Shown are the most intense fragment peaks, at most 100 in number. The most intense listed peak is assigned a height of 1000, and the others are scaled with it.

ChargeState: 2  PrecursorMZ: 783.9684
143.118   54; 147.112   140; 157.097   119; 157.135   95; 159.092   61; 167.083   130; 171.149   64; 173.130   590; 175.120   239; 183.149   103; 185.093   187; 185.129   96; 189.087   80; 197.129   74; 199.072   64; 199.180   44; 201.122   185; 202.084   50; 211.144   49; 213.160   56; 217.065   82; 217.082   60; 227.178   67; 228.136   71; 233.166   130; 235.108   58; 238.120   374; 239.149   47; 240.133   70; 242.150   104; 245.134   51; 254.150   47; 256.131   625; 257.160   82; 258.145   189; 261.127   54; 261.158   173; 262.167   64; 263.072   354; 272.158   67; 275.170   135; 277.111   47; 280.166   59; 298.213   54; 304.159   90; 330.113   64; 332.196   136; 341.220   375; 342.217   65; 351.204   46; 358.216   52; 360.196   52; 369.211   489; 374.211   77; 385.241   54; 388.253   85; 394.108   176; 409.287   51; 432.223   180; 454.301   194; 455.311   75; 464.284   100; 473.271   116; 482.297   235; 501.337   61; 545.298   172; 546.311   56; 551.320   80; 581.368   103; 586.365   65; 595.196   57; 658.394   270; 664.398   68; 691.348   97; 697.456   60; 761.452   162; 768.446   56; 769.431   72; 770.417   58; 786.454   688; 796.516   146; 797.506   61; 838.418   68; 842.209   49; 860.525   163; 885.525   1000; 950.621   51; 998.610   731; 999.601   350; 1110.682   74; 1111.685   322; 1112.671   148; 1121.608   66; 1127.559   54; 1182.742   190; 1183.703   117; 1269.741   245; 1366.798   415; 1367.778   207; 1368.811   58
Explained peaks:
175.120: y1
304.159: y2
432.223: y3
545.298: y4
658.394: y5
786.454: y6
885.525: y7
998.610: y8
1111.685: y9
1182.742: y10
1269.741: y11
1366.798: y12
201.122: b2
768.446: y6-H2O
769.431: y6-NH3
280.166: b3-H2O
551.320: b6-H2O
664.398: b7-H2O
173.130: a2
238.120: internal PSA-H2O
256.131: internal PSA
298.213: internal ALL
341.220: internal LVQ
482.297: internal PSALL
581.368: internal PSALLV
Peptide call: TVPSALLVQLIQER - secure, 99%
Modified residues: none
Calculated monoisotopic mass: 1565.9141 Da
Share of listed intensity explained: 50%
Cleavages seen: 12 of 13
Taxon: Homo sapiens
Neutral mass: 1565.922 Da
Order not shown by the fragments: T1-V2

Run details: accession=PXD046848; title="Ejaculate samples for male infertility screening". Source species: Homo sapiens. Experimental condition: material: spermatozoa; clinical group: healthy normozoospermic fertile. Enzymatic digestion was performed using trypsin. The spectra were recorded on Q Exactive HF.